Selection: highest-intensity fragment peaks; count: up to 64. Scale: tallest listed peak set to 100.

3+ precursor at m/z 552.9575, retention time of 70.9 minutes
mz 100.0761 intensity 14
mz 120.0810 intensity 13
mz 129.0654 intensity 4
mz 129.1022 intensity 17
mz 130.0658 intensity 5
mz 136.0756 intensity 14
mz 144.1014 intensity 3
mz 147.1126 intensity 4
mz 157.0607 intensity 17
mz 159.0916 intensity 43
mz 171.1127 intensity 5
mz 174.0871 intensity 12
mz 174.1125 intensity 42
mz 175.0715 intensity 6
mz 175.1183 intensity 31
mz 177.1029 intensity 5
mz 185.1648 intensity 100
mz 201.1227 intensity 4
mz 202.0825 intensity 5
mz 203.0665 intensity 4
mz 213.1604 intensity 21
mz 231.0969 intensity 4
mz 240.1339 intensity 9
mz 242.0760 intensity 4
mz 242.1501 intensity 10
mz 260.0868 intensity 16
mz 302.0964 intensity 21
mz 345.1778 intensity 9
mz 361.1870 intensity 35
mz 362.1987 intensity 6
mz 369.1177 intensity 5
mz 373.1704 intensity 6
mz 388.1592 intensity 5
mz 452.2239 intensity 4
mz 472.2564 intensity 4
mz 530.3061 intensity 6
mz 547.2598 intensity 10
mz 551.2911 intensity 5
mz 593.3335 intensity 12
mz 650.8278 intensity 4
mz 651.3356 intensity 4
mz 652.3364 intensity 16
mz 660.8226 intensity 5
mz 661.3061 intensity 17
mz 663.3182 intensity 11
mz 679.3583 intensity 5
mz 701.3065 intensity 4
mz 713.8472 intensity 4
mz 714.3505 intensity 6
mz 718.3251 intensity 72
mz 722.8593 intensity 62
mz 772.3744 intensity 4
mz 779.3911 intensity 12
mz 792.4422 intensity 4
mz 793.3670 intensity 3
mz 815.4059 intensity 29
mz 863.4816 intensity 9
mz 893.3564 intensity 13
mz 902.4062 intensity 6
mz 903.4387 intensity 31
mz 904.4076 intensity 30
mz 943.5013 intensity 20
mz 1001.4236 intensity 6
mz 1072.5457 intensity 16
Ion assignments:
  175.12 y1 +R
  551.29 y4 +FTQ
  652.34 y5 +T
  815.41 y6 +Y
  943.50 y7 +K
  472.26 y7++
  1072.55 y8 +E
  650.83 y10++ +DI
  722.86 y12++ +GS
  779.39 y13++ +I
  213.16 b2 +VI
  713.85 y12-H2O++
  714.35 y12-NH3++
  185.16 a2
  242.08 internal GSD-H2O
  260.09 internal GSD
  373.17 internal IGSD
  120.08 imm. F
  136.08 imm. Y
  651.34 y10++ isotope
Sequence: VIGSDIEKYTFTQR, 99%
Elemental formula: C74H117N19O24; Calculated monoisotopic mass: 1655.8519 Da; Explained intensity: 41%; Source protein: UDP-N-acetylmuramate--L-alanine ligase (murC, A0A3S6QPZ9); Taxon: Liquorilactobacillus hordei

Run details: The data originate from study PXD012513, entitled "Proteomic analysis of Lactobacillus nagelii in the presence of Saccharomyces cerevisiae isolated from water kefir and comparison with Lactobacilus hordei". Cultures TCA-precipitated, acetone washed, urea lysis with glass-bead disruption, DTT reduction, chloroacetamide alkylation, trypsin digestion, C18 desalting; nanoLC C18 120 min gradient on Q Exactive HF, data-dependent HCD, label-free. Sample details: organism: Liquorilactobacillus hordei; strain: TMW 1.1822; material: whole culture cells; treatment: none (single culture); time: 10 hour; medium: water kefir medium. Proteins were proteolysed with trypsin. Acquired on Q Exactive HF with HCD.